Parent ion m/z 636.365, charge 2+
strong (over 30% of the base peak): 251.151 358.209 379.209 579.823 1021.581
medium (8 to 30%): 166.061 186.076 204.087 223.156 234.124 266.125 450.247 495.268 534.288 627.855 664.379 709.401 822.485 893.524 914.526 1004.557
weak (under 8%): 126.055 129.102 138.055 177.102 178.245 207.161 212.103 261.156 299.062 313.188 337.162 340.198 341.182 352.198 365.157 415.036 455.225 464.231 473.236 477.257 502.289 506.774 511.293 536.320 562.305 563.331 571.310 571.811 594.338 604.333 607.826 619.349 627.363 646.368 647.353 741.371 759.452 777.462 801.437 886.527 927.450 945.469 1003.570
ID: IHQAITLHPNK
ID confidence: almost certain
Modifications: none
Calculated monoisotopic mass: 1270.7146 Da
Intensity explained: 77%
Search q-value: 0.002
Protein: Chondroitin sulfate synthase 1 (CHSY1, Q86X52)
Protein positions: 297-307
Protein's organism: Homo sapiens
Precursor neutral mass: 1270.715 Da
Order not shown by the fragments: N10-K11
Interpreted peaks: 129.102 y1-H2O; 212.103 int PN; 223.156 a2; 251.151 b2; 261.156 y2; 266.125 int HQ; 313.188 int QAI; 337.162 int HQA; 340.198 y3-H2O; 341.182 y3-NH3; 352.198 int TLH; 358.209 y3; 379.209 b3; 450.247 b4; 477.257 y4-H2O; 495.268 y4; 502.289 y9-H2O++; 511.293 y9++; 563.331 b5; 571.310 y10-NH3++; 571.811 y10-NH3++ isotope; 579.823 y10++; 627.363 precursor-H2O++; 627.855 precursor-NH3++; 646.368 b6-H2O; 647.353 b6-NH3; 664.379 b6; 709.401 y6; 759.452 b7-H2O; 777.462 b7; 822.485 y7; 886.527 a8; 893.524 y8; 914.526 b8; 1003.570 y9-H2O; 1004.557 y9-NH3; 1021.581 y9

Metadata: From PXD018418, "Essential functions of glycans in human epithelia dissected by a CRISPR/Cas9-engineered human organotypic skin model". Sample origin: Homo sapiens. Sample conditions: run type: fraction series; strain: N/TERT-1 keratinocytes; material: cells; medium: Keratinocyte Serum-free Medium; extract: Jacalin LWAC O-GalNAc glycopeptide enrichment after neuraminidase; fraction: high pH fraction 3. Protein digestion was performed with trypsin. Acquisition was done on Orbitrap Fusion Lumos.